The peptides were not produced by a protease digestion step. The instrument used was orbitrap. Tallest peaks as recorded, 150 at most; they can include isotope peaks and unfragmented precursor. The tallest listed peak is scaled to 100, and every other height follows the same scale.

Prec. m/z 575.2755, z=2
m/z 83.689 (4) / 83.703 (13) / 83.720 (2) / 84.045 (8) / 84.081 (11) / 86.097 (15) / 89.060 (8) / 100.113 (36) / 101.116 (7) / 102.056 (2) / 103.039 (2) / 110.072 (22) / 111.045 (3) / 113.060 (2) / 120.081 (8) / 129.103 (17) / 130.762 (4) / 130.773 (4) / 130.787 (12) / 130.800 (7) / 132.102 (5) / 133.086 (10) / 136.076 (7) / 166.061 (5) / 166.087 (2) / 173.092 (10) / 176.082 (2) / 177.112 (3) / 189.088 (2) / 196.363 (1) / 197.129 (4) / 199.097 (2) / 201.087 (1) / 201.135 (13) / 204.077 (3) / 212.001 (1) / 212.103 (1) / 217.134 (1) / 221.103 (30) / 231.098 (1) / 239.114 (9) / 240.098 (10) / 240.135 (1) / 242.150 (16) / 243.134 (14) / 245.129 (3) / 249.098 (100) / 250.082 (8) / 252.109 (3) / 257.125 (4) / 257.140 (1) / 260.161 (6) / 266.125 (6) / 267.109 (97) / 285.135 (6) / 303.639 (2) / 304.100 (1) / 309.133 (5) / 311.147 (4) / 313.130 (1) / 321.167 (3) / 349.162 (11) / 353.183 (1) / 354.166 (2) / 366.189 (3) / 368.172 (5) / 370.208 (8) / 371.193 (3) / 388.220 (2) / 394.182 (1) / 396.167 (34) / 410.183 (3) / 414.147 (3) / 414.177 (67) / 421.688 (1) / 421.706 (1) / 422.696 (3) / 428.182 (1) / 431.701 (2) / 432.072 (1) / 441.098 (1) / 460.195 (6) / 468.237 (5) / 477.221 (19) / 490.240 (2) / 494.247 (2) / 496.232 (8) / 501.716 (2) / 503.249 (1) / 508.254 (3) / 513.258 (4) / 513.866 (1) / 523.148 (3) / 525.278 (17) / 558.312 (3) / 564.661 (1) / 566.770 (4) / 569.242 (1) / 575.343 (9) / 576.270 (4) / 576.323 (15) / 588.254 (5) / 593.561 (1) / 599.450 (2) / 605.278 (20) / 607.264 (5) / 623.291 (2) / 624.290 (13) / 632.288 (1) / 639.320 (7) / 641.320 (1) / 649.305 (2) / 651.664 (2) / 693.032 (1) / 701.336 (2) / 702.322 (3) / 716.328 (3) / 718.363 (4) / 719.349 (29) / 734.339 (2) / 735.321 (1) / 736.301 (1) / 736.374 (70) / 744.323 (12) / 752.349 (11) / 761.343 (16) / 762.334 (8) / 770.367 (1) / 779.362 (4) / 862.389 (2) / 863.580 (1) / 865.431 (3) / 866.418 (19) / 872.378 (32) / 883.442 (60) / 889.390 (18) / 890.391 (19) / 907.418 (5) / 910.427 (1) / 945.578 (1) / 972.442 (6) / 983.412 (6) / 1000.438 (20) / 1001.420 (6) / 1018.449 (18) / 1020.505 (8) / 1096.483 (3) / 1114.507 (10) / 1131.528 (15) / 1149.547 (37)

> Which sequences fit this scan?
EHFPNHQQL
P(correct): 99%

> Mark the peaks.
{"84.045": "imm. E-H2O", "86.097": "imm. L/I", "102.056": "a1", "110.072": "imm. H", "120.081": "imm. F", "132.102": "y1", "212.103": "internal PN", "217.134": "internal FP-CO", "239.114": "a2", "242.150": "y2-H2O", "243.134": "y2-NH3", "245.129": "internal FP", "249.098": "b2-H2O", "252.109": "internal NH", "257.125": "internal QQ", "257.140": "internal HF-CO", "260.161": "y2", "266.125": "internal HQ", "267.109": "b2", "285.135": "internal HF", "349.162": "internal PNH", "370.208": "y3-H2O", "371.193": "y3-NH3", "388.220": "y3", "394.182": "internal HQQ", "396.167": "b3-H2O", "414.177": "b3", "477.221": "internal PNHQ", "496.232": "internal HFPN", "508.254": "y4-NH3", "525.278": "y4", "605.278": "internal PNHQQ", "607.264": "b5-H2O", "639.320": "y5", "719.349": "y6-NH3", "734.339": "a6", "736.374": "y6", "744.323": "b6-H2O", "762.334": "b6", "866.418": "y7-NH3", "872.378": "b7-H2O", "883.442": "y7", "890.391": "b7", "1000.438": "b8-H2O", "1001.420": "b8-NH3", "1018.449": "b8", "1020.505": "y8", "1149.547": "prec"}